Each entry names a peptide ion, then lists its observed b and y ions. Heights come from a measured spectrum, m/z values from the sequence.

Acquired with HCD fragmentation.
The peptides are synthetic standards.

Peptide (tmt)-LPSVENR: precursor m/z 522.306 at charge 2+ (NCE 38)
{175.12, 300} <y1>;
{289.16, 680} <y2>;
{343.25, 870} <b1>;
{351.18, 40} <y6++>;
{418.20, 20} <y3>;
{440.31, 10} <b2>;
{517.27, 30} <y4>;
{527.34, 180} <b3>;
{604.30, 40} <y5>;
{626.41, 230} <b4>;
{701.36, 1000} <y6>;
{755.45, 310} <b5>;
{869.49, 100} <b6>

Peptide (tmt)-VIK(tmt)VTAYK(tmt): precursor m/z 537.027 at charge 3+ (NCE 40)
{329.24, 830} <b1>;
{376.28, 1000} <y1>;
{400.29, 420} <b3++>;
{442.32, 340} <b2>;
{449.83, 200} <b4++>;
{500.35, 420} <b5++>;
{535.87, 260} <b6++>;
{539.34, 390} <y2>;
{584.38, 310} <y6++>;
{610.38, 430} <y3>;
{617.40, 130} <b7++>;
{640.92, 600} <y7++>;
{711.42, 710} <y4>;
{799.58, 80} <b3>;
{810.49, 410} <y5>;
{999.70, 50} <b5>;
{1280.83, 60} <y7>

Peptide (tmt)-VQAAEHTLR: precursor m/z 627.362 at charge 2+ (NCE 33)
{175.12, 1000} <y1>;
{288.20, 110} <y2>;
{329.24, 780} <b1>;
{433.24, 340} <b6++>;
{457.30, 400} <b2>;
{483.76, 580} <b7++>;
{526.31, 730} <y4>;
{528.33, 280} <b3>;
{540.31, 110} <b8++>;
{599.37, 270} <b4>;
{726.39, 250} <y6>;
{728.41, 860} <b5>;
{797.43, 330} <y7>;
{865.47, 250} <b6>;
{925.48, 880} <y8>;
{966.52, 220} <b7>;
{1079.60, 280} <b8>

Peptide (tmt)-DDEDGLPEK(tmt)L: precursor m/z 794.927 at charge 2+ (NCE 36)
{345.20, 210} <b1>;
{460.22, 450} <b2>;
{489.36, 320} <y2>;
{589.27, 130} <b3>;
{618.40, 40} <y3>;
{704.29, 780} <b4>;
{715.46, 1000} <y4>;
{729.38, 220} <b9++>;
{761.32, 390} <b5>;
{828.54, 50} <y5>;
{874.40, 640} <b6>;
{885.56, 480} <y6>;
{1000.59, 70} <y7>;
{1100.49, 110} <b8>;
{1129.63, 80} <y8>;
{1244.66, 70} <y9>

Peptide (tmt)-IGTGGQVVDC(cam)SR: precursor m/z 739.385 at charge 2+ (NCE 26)
{175.12, 260} <y1>;
{343.25, 360} <b1>;
{400.28, 80} <b2>;
{422.18, 1000} <y3>;
{501.32, 100} <b3>;
{537.21, 80} <y4>;
{558.34, 70} <b4>;
{615.37, 40} <b5>;
{636.28, 160} <y5>;
{735.35, 60} <y6>;
{743.42, 110} <b6>;
{920.43, 50} <y8>;
{941.56, 170} <b8>;
{977.45, 100} <y9>;
{1056.59, 860} <b9>;
{1078.49, 70} <y10>;
{1135.52, 470} <y11>;
{1303.65, 90} <b11>

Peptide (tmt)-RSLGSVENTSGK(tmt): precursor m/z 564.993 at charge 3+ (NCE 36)
{237.16, 30} <b2++>;
{260.67, 30} <y3++>;
{311.19, 40} <y4++>;
{322.21, 30} <b4++>;
{365.72, 240} <b5++>;
{376.28, 260} <y1>;
{386.27, 40} <b1>;
{415.26, 170} <b6++>;
{433.30, 680} <y2>;
{479.78, 750} <b7++>;
{520.33, 1000} <y3>;
{536.80, 690} <b8++>;
{587.32, 240} <b9++>;
{621.38, 450} <y4>;
{630.84, 90} <b10++>;
{643.41, 40} <b4>;
{659.35, 60} <b11++>;
{730.44, 110} <b5>;
{735.42, 360} <y5>;
{829.51, 110} <b6>;
{864.46, 140} <y6>;
{958.55, 210} <b7>;
{1072.59, 100} <b8>

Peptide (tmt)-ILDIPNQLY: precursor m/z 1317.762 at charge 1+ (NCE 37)
{343.25, 150} <b1>;
{456.34, 80} <b2>;
{571.37, 1000} <b3>;
{684.45, 80} <b4>;
{895.55, 10} <b6>

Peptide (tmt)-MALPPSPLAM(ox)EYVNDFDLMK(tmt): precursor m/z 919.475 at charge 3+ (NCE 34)
{361.21, 30} <b1>;
{376.28, 460} <y1>;
{432.25, 170} <b2>;
{507.32, 270} <y2>;
{545.33, 1000} <b3>;
{620.40, 200} <y3>;
{642.38, 60} <b4>;
{735.43, 150} <y4>;
{826.47, 450} <b6>;
{882.50, 170} <y5>;
{997.52, 100} <y6>;
{1036.61, 100} <b8>;
{1107.64, 120} <b9>;
{1111.57, 260} <y7>;
{1210.63, 130} <y8>;
{1373.70, 70} <y9>;
{1383.72, 30} <b11>;
{1502.74, 40} <y10>